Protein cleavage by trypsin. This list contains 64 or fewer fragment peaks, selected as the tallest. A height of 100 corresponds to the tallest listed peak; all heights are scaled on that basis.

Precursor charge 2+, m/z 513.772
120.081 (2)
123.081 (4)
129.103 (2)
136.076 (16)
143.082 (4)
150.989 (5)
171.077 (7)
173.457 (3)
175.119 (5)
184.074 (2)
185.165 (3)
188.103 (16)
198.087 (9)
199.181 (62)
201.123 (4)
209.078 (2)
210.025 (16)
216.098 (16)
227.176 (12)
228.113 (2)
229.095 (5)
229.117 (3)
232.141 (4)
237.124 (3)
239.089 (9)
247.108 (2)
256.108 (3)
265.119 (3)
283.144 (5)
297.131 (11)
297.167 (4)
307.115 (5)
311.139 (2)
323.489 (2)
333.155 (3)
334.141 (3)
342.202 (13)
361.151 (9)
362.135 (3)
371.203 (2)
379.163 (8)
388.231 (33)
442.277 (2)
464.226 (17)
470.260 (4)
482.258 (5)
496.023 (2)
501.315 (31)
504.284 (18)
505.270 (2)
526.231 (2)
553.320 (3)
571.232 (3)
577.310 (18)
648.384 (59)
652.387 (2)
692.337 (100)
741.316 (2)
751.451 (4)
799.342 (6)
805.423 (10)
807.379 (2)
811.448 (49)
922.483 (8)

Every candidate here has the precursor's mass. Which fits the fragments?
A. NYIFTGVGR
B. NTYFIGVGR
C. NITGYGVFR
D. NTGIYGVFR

It is B, NTYFIGVGR.

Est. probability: 99%
Identified fragments: 648.38 y(6), 811.45 y(7), 388.23 y(4), 501.32 y(5), 188.10 a(2), 216.10 b(2), 136.08 immonium Y, 361.15 b(3)-18, 198.09 b(2)-18, 379.16 b(3), 175.12 y(1), 232.14 y(2), 362.14 b(3)-17, 526.23 b(4), 371.20 y(4)-17, 120.08 immonium F